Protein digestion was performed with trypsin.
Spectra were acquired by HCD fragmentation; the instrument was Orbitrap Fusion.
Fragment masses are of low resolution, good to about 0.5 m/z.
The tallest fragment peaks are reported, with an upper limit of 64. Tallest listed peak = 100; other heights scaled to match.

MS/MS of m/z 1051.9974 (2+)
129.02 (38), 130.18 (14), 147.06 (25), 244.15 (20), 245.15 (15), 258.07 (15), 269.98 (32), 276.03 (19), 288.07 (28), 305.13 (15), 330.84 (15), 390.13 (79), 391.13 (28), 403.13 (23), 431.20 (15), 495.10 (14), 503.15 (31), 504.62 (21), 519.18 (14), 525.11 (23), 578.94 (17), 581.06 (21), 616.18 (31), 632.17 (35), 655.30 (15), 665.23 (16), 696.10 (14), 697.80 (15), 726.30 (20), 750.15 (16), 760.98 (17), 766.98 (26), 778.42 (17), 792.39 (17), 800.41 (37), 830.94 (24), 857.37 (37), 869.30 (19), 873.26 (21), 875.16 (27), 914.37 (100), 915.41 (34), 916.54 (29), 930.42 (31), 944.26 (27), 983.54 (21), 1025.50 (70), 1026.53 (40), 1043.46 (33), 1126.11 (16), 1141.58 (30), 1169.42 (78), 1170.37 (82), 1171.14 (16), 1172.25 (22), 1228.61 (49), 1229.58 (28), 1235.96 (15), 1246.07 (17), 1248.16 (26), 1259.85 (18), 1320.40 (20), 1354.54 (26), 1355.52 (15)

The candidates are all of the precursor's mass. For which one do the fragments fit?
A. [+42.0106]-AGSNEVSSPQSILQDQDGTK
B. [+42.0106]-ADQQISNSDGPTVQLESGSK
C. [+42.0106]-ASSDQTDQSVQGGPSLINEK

The answer is C.

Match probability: 99%
Ion assignments:
y1-H2O 129.02
y1 147.06
y2-H2O 258.07
b3-H2O 269.98
y2 276.03
b3 288.07
y3 390.13
y3 13C 391.13
b4 403.13
y4 503.15
y5 616.18
b6 632.17
y7 800.41
y8 857.37
b8 875.16
y9 914.37
y9 13C 915.41
b9-H2O 944.26
y11 1141.58
y12 1228.61
y12 13C 1229.58